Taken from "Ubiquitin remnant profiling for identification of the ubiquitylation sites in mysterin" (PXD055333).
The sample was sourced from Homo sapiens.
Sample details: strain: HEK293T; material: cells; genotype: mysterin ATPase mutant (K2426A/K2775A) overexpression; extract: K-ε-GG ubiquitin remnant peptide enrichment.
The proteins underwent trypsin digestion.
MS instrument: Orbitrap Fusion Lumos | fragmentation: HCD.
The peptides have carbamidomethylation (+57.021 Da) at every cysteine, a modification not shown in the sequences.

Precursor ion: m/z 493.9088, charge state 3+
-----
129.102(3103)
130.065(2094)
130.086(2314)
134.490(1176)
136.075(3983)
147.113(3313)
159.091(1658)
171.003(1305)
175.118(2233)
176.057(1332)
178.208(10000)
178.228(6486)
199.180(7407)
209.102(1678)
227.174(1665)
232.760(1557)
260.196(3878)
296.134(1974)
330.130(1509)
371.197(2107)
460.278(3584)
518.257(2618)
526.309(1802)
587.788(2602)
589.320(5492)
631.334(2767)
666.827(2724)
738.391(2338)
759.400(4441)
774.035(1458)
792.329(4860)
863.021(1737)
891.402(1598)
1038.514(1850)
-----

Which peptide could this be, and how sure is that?
FSAHYDAVEAELK
Reliability: 99%

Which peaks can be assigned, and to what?
147.11 y1 +K, 260.20 y2 +L, 460.28 y4 +AE, 589.32 y5 +E, 587.79 y10^2, 666.83 y12^2 +SA, 792.33 b7, 891.40 b8 +V, 129.10 y1-H2O, 130.09 y1-NH3, 296.13 internal SAH, 330.13 internal EAE, 136.08 Y immonium

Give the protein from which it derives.
Protein FAM50A (FAM50A, Q14320), residues 49 to 61; number of other genes with the same peptide: 1.

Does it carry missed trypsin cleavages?
Missed cleavages: none.

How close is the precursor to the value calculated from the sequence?
Error in ppm: +0.3 (calculated m/z 493.9087).

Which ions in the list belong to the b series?
b7 and b8.